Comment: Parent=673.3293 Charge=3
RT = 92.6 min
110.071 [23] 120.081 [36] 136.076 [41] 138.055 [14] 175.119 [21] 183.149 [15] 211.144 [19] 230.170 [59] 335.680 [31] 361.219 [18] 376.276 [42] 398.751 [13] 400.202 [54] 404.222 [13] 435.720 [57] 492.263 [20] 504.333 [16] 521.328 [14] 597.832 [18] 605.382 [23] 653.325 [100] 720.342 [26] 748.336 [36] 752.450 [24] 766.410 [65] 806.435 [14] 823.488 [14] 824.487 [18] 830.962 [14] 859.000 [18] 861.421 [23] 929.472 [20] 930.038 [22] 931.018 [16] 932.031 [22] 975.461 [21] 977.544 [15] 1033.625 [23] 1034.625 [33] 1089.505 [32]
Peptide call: NNRESFLNNYIYEVSR
Confidence: 0.99
Modified residues: none
Molecular formula: C88H132N26O29
Theoretical neutral mass: 2016.9654 Da
Cleavages seen: 8 of 15
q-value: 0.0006
Neutral mass: 2016.966 Da
Annotated peaks: 175.119 = y1 +R; 361.219 = y3 +VS; 653.325 = y5 +YE; 766.410 = y6 +I; 929.472 = y7 +Y; 748.336 = b6; 861.421 = b7 +L; 975.461 = b8 +N; 1089.505 = b9 +N; 720.342 = a6; 120.081 = F immonium; 136.076 = Y immonium

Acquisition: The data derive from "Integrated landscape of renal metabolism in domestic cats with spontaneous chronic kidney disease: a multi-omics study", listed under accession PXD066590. Species sampled: Felis catus. Sample details: material: kidney medulla. Proteolytic enzyme: trypsin. For these measurements the instrument was Orbitrap Fusion Lumos.